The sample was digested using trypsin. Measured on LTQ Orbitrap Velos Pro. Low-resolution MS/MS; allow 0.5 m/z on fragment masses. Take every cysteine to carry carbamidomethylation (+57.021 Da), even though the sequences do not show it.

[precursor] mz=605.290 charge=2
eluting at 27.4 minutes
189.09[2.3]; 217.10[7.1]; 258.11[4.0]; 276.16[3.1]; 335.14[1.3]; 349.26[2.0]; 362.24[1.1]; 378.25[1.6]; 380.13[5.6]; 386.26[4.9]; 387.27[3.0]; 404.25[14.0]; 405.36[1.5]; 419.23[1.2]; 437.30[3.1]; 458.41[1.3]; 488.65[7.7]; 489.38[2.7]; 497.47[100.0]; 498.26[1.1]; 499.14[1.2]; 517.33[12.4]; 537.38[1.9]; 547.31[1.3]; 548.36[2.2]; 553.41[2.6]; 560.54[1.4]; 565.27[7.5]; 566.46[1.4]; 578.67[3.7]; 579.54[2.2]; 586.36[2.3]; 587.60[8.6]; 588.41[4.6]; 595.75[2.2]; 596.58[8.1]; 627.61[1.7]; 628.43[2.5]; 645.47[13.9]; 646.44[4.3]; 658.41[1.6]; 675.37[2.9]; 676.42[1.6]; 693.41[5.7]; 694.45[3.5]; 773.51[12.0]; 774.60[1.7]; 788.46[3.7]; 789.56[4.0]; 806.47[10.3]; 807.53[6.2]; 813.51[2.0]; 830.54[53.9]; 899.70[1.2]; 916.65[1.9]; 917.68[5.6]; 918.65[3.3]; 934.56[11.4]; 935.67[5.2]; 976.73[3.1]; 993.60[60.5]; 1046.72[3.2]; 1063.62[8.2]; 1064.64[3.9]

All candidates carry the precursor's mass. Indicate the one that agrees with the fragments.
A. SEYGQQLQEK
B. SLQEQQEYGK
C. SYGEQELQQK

A

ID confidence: almost certain, 99%
Marked peaks: 276.16 y2; 404.25 y3; 517.33 y4; 645.47 y5; 773.51 y6; 830.54 y7; 993.60 y8; 497.47 y8^2; 217.10 b2; 380.13 b3; 437.30 b4; 565.27 b5; 693.41 b6; 806.47 b7; 934.56 b8; 1063.62 b9; 386.26 y3-18; 628.43 y5-17; 362.24 b3-18; 547.31 b5-18; 548.36 b5-17; 675.37 b6-18; 788.46 b7-18; 789.56 b7-17; 189.09 a2; 596.58 precursor-18^2; 405.36 y3 isotope; 566.46 b5 isotope; 646.44 y5 isotope; 774.60 y6 isotope; 807.53 b7 isotope; 935.67 b8 isotope; 1064.64 b9 isotope